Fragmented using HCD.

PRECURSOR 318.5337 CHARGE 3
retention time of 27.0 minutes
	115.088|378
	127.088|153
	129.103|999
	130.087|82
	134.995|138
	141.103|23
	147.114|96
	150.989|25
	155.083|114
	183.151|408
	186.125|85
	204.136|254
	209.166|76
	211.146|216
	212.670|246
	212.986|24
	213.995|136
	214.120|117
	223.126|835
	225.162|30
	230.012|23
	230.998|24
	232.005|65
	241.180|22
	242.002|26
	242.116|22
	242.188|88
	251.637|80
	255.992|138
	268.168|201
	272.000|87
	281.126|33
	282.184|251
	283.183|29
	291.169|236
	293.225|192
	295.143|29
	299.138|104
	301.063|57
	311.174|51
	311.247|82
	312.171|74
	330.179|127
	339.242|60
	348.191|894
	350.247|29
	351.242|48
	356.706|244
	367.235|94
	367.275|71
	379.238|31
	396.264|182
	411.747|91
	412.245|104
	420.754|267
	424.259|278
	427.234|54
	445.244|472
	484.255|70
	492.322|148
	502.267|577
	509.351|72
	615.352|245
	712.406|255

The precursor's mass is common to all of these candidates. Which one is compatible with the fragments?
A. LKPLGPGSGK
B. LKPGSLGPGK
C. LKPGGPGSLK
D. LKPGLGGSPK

LKPLGPGSGK (A). b and y ions matched in the spectrum: 15 for A, 9 for B, 8 for C and 11 for D.

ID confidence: 99%
Identified fragments: 147.114: y1 | 204.136: y2 | 291.169: y3 | 348.191: y4 | 445.244: y5 | 223.126: y5++ | 502.267: y6 | 251.637: y6++ | 615.352: y7 | 712.406: y8 | 356.706: y8++ | 420.754: y9++ | 242.188: b2 | 339.242: b3 | 509.351: b5 | 129.103: y1-H2O | 130.087: y1-NH3 | 186.125: y2-H2O | 330.179: y4-H2O | 427.234: y5-H2O | 214.120: y5-H2O++ | 484.255: y6-H2O | 411.747: y9-H2O++ | 412.245: y9-NH3++ | 225.162: b2-NH3 | 492.322: b5-NH3 | 311.247: a3 | 127.088: int GP-CO | 155.083: int GP | 183.151: int PL-CO | 211.146: int PL | 242.116: int PGS | 268.168: int PLG | 299.138: int GPGS | 396.264: int KPLG